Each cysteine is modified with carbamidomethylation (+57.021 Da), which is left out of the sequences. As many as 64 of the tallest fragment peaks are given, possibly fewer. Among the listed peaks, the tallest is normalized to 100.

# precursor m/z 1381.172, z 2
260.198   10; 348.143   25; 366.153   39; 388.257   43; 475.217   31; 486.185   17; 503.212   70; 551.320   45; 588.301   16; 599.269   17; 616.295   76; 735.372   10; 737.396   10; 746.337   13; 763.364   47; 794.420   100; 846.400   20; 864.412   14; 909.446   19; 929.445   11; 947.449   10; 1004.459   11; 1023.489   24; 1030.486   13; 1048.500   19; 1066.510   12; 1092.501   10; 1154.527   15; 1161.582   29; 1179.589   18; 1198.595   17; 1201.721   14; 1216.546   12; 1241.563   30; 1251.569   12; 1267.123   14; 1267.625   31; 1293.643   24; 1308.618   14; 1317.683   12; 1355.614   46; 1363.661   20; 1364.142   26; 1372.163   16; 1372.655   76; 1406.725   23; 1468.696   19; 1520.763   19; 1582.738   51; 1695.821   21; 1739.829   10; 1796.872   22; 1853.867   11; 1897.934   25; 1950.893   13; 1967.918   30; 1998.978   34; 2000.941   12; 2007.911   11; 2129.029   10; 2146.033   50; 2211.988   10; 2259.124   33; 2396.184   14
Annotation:
mz,ion
260.198,y2
348.143,b3-H2O
366.153,b3
388.257,y4
475.217,a4
486.185,b4-NH3
503.212,b4
551.320,y5
588.301,a5
599.269,b5-NH3
616.295,b5
735.372,a6
737.396,y6
746.337,b6-NH3
763.364,b6
794.420,y7
846.400,b7-H2O
864.412,b7
909.446,y8
947.449,b8-H2O
1004.459,b18-NH3(2+)
1023.489,y9
1048.500,b9-H2O
1066.510,b9
1154.527,y10
1161.582,b10-H2O
1179.589,b10
1198.595,y21(2+)
1241.563,y11
1251.569,b22(2+)
1267.123,y22(2+)
1267.625,y22(2+) M+1
1293.643,b11
1355.614,y12
1372.163,prec-H2O(2+)
1372.655,prec-NH3(2+)
1406.725,b12
1468.696,y13
1520.763,b13
1582.738,y14
1695.821,y15
1796.872,y16
1897.934,y17
1950.893,b17-NH3
1967.918,b17
1998.978,y18
2007.911,b18-NH3
2129.029,y19-NH3
2146.033,y19
2259.124,y20
2396.184,y21
Suggested sequence: NNHHLFTTTINLNSMNDGWYGALK
Reliability: almost certain
Matched intensity: 89%
Cleavages seen: 20 of 23
Source protein: Tight junction protein 1 (TJP1, Q07157)
Organism: Homo sapiens
Neutral mass: 2760.329 Da
Order not fixed by the main ion series: G21-A22, L23-K24

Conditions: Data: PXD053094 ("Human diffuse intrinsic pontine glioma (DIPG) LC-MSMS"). Source species: Homo sapiens. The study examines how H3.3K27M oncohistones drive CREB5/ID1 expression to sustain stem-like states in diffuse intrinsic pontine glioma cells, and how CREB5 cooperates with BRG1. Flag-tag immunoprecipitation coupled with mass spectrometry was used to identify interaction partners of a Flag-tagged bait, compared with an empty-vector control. Recorded for this sample: material: anti-Flag immunoprecipitate from whole-cell lysate; extract: Flag affinity pull-down, SDS-PAGE gel bands. Protease: trypsin. The mass spectrometer used was Q Exactive HF, with HCD as the fragmentation method.